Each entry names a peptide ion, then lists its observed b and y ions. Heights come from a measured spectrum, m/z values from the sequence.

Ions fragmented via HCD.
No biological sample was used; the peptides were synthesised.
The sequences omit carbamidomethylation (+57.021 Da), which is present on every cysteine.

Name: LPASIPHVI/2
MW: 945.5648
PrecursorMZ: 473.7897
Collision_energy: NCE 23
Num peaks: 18
132.10 1 y1
211.14 9 b2
231.17 4 y2
282.18 3 b3
358.71 13 b7^2+
368.23 1 y3
368.72 1 y7^2+
369.21 2 b4
408.24 20 b8^2+
417.25 100 y8^2+
465.28 14 y4
482.30 2 b5
578.37 2 y5
665.40 5 y6
716.41 5 b7
736.44 15 y7
815.48 1 b8
833.49 7 y8

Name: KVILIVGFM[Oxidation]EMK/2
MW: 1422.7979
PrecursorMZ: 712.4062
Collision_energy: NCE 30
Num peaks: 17
147.11 34 y1
228.17 20 b2
278.15 11 y2
341.25 24 b3
454.34 36 b4
554.23 6 y4
567.42 35 b5
666.49 18 b6
701.30 11 y5
758.32 77 y6
857.39 100 y7
970.47 80 y8
1083.56 64 y9
1146.66 8 b10
1196.64 87 y10
1277.70 7 b11
1295.71 23 y11

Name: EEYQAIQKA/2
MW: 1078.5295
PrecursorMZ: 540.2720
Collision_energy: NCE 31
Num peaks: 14
218.15 98 y2
230.15 2 y4^2+
259.09 50 b2
329.70 2 y6^2+
346.21 42 y3
411.23 8 y7^2+
422.16 7 b3
459.29 37 y4
530.33 100 y5
550.21 3 b4
621.25 12 b5
658.39 36 y6
821.45 45 y7
950.49 5 y8